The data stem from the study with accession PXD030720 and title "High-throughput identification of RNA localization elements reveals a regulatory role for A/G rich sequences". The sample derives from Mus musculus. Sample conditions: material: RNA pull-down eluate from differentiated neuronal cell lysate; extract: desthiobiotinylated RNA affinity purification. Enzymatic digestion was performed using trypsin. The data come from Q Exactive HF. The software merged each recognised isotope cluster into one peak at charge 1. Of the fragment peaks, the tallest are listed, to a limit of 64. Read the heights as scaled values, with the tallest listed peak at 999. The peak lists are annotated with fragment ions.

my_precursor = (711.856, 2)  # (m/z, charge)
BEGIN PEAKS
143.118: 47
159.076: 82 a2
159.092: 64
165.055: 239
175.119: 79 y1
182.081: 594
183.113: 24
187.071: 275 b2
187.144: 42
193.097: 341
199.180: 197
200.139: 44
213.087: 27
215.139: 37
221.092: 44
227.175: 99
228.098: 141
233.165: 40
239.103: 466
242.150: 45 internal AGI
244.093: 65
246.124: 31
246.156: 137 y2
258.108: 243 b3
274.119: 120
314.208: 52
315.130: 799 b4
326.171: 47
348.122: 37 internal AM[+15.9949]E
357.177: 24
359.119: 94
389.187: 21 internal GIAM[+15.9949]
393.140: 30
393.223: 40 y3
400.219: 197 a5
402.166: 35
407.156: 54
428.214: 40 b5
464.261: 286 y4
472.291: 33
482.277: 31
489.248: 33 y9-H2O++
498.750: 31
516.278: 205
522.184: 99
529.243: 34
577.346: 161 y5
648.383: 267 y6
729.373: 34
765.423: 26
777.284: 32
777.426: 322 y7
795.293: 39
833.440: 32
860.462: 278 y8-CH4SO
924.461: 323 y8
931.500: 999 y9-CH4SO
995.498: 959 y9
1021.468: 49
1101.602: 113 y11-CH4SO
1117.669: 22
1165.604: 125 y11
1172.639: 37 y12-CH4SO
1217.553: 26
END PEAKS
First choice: DAAGIAM[+15.9949]EAIAFAR 0.99
PTMs: oxidation on M7 | Molecular formula: C61H99N17O20S | Bond coverage: 12 of 13 | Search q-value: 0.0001 | Precursor neutral mass: 1421.697 Da